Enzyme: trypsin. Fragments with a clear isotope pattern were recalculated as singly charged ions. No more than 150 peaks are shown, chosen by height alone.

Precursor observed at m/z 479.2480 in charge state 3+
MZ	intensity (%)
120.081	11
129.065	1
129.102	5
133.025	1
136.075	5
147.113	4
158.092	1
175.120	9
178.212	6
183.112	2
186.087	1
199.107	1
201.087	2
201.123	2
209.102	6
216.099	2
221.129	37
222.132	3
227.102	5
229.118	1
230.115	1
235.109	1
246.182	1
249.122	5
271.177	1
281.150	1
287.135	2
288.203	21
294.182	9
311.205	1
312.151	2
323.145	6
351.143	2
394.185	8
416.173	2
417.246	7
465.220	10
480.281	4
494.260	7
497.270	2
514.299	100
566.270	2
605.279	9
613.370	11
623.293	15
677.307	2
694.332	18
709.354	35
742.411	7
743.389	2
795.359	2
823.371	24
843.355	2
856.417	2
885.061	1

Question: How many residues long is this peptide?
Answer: Its length is 14 residues.

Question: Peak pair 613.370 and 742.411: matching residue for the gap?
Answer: The gap is 129.041, which matches glutamate (E), residue mass 129.043.

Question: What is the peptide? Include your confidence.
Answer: AHNAATGAEVPELR [99%]

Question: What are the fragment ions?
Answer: 175.12 y1 | 288.20 y2 | 417.25 y3 | 514.30 y4 | 613.37 y5 | 742.41 y6 | 209.10 b2 | 323.15 b3 | 394.19 b4 | 465.22 b5 | 566.27 b6 | 623.29 b7 | 312.15 b7 2+ | 694.33 b8 | 823.37 b9 | 158.09 y1-NH3 | 271.18 y2-NH3 | 497.27 y4-NH3 | 605.28 b7-H2O | 677.31 b8-NH3 | 129.07 int GA | 186.09 int NA | 199.11 int PE-CO | 201.09 int AE | 201.12 int EV-CO | 227.10 int PE | 229.12 int EV | 230.12 int ATG

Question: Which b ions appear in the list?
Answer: b2, b3, b4, b5, b6, b7, b8 and b9.

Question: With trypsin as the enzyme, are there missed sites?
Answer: None were missed.

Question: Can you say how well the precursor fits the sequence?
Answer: Expected m/z 479.2478; deviation +0.4 ppm.